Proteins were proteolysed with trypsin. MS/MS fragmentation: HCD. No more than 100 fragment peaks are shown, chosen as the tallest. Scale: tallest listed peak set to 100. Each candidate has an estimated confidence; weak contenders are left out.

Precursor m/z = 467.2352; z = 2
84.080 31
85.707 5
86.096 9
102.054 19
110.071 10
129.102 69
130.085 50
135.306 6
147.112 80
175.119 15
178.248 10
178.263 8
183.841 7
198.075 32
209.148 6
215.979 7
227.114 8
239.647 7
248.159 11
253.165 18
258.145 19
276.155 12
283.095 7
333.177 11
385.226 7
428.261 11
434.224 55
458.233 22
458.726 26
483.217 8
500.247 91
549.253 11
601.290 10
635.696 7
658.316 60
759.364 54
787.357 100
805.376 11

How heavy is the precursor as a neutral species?
Computed: 932.456 Da. Method: (m/z − 1.00728) × 2.

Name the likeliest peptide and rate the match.
* IRDDTGEK (confident)

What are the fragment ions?
immonium K-NH3 84.080
immonium L/I 86.096
immonium E 102.054
y1-H2O 129.102
y1-NH3 130.085
y1 147.112
b2-NH3 253.165
y2-H2O 258.145
y2 276.155
y3 333.177
y4 434.224
p-H2O^2+ 458.233
p-NH3^2+ 458.726
b4-NH3 483.217
b4 500.247
y5 549.253
b5 601.290
b6 658.316
a7 759.364
b7 787.357

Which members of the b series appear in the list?
b4, b5, b6 and b7.

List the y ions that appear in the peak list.
y1, y2, y3, y4 and y5.

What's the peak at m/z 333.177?
The ion y3 accounts for m/z 333.177: the last 3 residues (GEK), charge 1+.

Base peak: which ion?
The peak at m/z 787.357 is b7: the first 7 residues (IRDDTGE), charge 1+.